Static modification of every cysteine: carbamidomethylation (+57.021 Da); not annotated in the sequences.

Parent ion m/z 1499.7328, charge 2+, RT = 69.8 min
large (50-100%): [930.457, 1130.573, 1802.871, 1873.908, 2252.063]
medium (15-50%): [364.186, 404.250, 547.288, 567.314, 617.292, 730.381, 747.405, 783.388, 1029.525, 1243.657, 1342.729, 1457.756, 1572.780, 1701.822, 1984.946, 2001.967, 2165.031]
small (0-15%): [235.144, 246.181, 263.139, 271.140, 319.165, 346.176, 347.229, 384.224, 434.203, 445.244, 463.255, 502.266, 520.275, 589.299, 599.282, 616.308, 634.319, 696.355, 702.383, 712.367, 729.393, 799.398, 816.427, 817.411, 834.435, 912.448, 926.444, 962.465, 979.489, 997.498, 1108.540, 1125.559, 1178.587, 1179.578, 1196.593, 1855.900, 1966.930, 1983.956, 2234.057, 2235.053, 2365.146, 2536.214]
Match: SIYVGNLSYQATEDDVLTVFSEYGTVK
Certainty: 99%
Mods: none
Chemical formula: C135H204N30O47
Theoretical neutral mass: 2997.4495 Da
Intensity explained: 92%
Bonds covered: 23 of 26
Protein's organism: Synechocystis sp.
Matched peaks:
235.144 → internal YV-CO
246.181 → y2
263.139 → internal YV
271.140 → internal VGN
346.176 → b3-H2O
347.229 → y3
364.186 → b3
384.224 → internal VGNL
404.250 → y4
434.203 → internal YVGN
445.244 → b4-H2O
463.255 → b4
502.266 → b5-H2O
520.275 → b5
567.314 → y5
616.308 → b6-H2O
617.292 → b6-NH3
634.319 → b6
696.355 → y6
730.381 → b7-NH3
747.405 → b7
783.388 → y7
816.427 → b8-H2O
817.411 → b8-NH3
834.435 → b8
912.448 → y8-H2O
930.457 → y8
979.489 → b9-H2O
997.498 → b9
1029.525 → y9
1108.540 → b10-NH3
1125.559 → b10
1130.573 → y10
1178.587 → b11-H2O
1179.578 → b11-NH3
1196.593 → b11
1243.657 → y11
1342.729 → y12
1457.756 → y13
1572.780 → y14
1701.822 → y15
1802.871 → y16
1855.900 → y17-H2O
1873.908 → y17
1983.956 → y18-H2O
1984.946 → y18-NH3
2001.967 → y18
2165.031 → y19
2234.057 → y20-H2O
2235.053 → y20-NH3
2252.063 → y20
2365.146 → y21
2536.214 → y23

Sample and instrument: Sample: Synechocystis sp. PCC 6803 substr. GT-I. The protease here was trypsin. Spectra were recorded on Q Exactive HF using HCD fragmentation.